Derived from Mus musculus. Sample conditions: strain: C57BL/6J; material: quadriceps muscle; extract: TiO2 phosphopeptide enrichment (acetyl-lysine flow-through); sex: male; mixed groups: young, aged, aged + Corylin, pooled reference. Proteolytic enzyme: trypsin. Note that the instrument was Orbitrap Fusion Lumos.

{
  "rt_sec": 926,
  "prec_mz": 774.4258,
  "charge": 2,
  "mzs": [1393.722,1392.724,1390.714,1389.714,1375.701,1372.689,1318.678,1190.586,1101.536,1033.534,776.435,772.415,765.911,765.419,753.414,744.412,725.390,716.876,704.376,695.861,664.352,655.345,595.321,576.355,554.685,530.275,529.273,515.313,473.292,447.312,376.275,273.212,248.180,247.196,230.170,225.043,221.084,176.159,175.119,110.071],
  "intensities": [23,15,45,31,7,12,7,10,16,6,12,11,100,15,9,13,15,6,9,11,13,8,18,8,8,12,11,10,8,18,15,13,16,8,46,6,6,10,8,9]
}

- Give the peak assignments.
  376.275 -> y1+; 447.312 -> y2+; 576.355 -> y3+; 776.435 -> y5+; 1033.534 -> y7+; 595.321 -> y8++; 515.313 -> b2+; 772.415 -> b4+; 1101.536 -> b7+; 765.419 -> parent-H2O++; 765.911 -> parent-NH3++; 230.170 -> tag ion

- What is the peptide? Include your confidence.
  - (tmt)-ERQEAEEAK(tmt) | 99%

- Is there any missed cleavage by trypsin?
  The count is 1, after R2.

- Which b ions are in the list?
  b2, b4 and b7.